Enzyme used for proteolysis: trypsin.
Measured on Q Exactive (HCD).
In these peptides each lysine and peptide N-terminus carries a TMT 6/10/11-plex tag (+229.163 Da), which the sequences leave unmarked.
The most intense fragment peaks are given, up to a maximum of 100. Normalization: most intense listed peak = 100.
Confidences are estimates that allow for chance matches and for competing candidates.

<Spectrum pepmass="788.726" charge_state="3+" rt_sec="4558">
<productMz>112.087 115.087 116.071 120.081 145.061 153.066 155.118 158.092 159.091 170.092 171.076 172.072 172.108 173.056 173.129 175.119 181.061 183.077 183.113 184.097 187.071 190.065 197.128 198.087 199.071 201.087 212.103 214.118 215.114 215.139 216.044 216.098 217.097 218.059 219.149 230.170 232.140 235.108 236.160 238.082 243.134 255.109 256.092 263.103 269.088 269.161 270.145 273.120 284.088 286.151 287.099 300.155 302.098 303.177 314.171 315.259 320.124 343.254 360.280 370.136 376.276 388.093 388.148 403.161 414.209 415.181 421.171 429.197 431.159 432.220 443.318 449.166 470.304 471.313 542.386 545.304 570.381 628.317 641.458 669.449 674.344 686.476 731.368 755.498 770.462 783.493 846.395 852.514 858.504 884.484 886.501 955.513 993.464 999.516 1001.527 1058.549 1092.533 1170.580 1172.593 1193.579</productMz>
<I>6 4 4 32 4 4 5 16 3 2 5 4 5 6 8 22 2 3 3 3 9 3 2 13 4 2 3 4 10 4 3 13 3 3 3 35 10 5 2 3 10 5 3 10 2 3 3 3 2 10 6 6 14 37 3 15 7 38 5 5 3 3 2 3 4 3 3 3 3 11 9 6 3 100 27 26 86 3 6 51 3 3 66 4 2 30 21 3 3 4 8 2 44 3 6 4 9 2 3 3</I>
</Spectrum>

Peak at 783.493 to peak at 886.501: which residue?
The gap equals 103.008 and corresponds to cysteine (C), which has a residue mass of 103.009.

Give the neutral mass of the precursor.
2363.156 Da [(m/z − 1.00728) × 3].

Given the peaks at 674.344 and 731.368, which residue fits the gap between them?
The residue matching the gap of 57.024 is glycine (G), residue mass 57.021.

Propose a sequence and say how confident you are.
LQVVNCNGNTVFDGELEAGR
Match confidence: fairly confident

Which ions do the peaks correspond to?
- y1, 175.119
- y2, 232.140
- y3, 303.177
- y4, 432.220
- y5, 545.304
- y6, 674.344
- y7, 731.368
- y8, 846.395
- y9, 993.464
- y10, 1092.533
- y11, 1193.579
- b1, 343.254
- b2, 471.313
- b3, 570.381
- b4, 669.449
- b5, 783.493
- b6, 886.501
- y1-NH3, 158.092
- y2-NH3, 215.114
- y3-NH3, 286.151
- y4-H2O, 414.209
- a1, 315.259
- a2, 443.318
- a3, 542.386
- a4, 641.458
- a5, 755.498
- a6, 858.504
- int DG-CO, 145.061
- int NG, 172.072
- int DG, 173.056
- int EA-H2O, 183.077
- int GE, 187.071
- int NC-CO, 190.065
- int NT-H2O, 198.087
- int EA, 201.087
- int VN, 214.118
- int EL-CO, 215.139
- int NT, 216.098
- int NC, 218.059
- int FD-CO, 235.108
- int EL, 243.134
- int GNT-H2O, 255.109
- int FD, 263.103
- int GNT, 273.120
- int DGE-H2O, 284.088
- int GEL, 300.155
- int DGE, 302.098
- int LEA, 314.171
- int FDG, 320.124
- int DGEL, 415.181
- int GELE, 429.197
- int FDGE, 449.166
- imm(R-NH3), 112.087
- imm(F), 120.081
- intact tag, 230.170

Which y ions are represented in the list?
y1, y2, y3, y4, y5, y6, y7, y8, y9, y10 and y11.